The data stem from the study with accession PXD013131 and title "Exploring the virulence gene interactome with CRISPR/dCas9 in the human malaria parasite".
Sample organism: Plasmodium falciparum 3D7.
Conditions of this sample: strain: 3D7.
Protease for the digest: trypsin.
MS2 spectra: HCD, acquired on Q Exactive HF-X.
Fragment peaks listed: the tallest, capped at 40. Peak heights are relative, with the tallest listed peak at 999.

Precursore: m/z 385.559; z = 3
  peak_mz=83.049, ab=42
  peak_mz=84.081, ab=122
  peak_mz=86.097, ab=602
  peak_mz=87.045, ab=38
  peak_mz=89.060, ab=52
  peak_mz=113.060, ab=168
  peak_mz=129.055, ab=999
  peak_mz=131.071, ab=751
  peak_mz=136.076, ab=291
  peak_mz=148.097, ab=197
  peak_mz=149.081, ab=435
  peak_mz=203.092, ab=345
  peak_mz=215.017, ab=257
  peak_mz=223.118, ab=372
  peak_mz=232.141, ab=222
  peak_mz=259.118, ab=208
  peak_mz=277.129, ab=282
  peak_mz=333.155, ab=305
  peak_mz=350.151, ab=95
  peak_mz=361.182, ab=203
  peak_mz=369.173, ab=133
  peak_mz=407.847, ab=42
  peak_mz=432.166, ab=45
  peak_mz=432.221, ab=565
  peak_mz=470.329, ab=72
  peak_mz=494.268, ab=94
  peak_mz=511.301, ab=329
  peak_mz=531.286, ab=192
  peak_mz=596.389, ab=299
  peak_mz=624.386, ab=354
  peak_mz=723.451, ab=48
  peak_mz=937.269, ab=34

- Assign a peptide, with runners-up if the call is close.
  1) SRLPGIVAEGR (very strong, 99%)

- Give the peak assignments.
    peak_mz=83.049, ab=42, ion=none
  peak_mz=84.081, ab=122, ion=none
  peak_mz=86.097, ab=602, ion=immonium L/I
  peak_mz=87.045, ab=38, ion=none
  peak_mz=89.060, ab=52, ion=none
  peak_mz=113.060, ab=168, ion=none
  peak_mz=129.055, ab=999, ion=none
  peak_mz=131.071, ab=751, ion=none
  peak_mz=136.076, ab=291, ion=none
  peak_mz=148.097, ab=197, ion=none
  peak_mz=149.081, ab=435, ion=none
  peak_mz=203.092, ab=345, ion=none
  peak_mz=215.017, ab=257, ion=none
  peak_mz=223.118, ab=372, ion=none
  peak_mz=232.141, ab=222, ion=y2
  peak_mz=259.118, ab=208, ion=none
  peak_mz=277.129, ab=282, ion=none
  peak_mz=333.155, ab=305, ion=none
  peak_mz=350.151, ab=95, ion=none
  peak_mz=361.182, ab=203, ion=y3
  peak_mz=369.173, ab=133, ion=none
  peak_mz=407.847, ab=42, ion=none
  peak_mz=432.166, ab=45, ion=none
  peak_mz=432.221, ab=565, ion=y4
  peak_mz=470.329, ab=72, ion=none
  peak_mz=494.268, ab=94, ion=b5-NH3
  peak_mz=511.301, ab=329, ion=b5
  peak_mz=531.286, ab=192, ion=y5
  peak_mz=596.389, ab=299, ion=a6
  peak_mz=624.386, ab=354, ion=b6
  peak_mz=723.451, ab=48, ion=b7
  peak_mz=937.269, ab=34, ion=none

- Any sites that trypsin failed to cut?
  1 altogether: after R2.